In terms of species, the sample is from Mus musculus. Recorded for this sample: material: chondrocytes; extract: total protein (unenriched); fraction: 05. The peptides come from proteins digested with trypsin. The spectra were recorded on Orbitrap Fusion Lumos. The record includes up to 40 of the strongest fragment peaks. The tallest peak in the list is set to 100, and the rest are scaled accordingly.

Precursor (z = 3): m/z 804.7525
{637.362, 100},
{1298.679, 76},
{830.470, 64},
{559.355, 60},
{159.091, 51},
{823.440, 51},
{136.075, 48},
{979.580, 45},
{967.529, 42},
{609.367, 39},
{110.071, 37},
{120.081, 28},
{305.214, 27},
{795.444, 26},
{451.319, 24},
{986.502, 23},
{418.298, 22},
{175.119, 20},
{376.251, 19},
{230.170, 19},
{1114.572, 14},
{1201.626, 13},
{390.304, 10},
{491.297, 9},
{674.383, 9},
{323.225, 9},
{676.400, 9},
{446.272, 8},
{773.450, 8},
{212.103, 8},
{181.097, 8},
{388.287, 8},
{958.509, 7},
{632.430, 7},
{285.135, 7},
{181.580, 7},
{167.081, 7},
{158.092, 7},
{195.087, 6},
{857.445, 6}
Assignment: (+304.21)-ANFWYQPSFHGVDLSALR
Assignment confidence: firm
Runners-up: -
Mods: a TMTpro tag on the N-terminus; Molecular formula: C107[13C]7H163N27[15N]2O29; Theoretical neutral mass: 2411.2347 Da; Error: +0.4 ppm; Intensity explained: 80%; From protein: Histone-arginine methyltransferase CARM1 (Carm1, Q9WVG6); Location: 311-328; Organism: Mus musculus
Assigned peaks:
ion	m/z
b3	637.362
y12	1298.679
y8	830.470
y5	559.355
imm W	159.091
b4	823.440
imm Y	136.075
y9	967.529
a3	609.367
imm H	110.071
imm F	120.081
tag ion	305.214
a4	795.444
b5	986.502
y1	175.119
b1	376.251
b6	1114.572
y11	1201.626
y6	674.383
y4	446.272
y7	773.450
a5	958.509
internal FH	285.135
y1-NH3	158.092
internal HG	195.087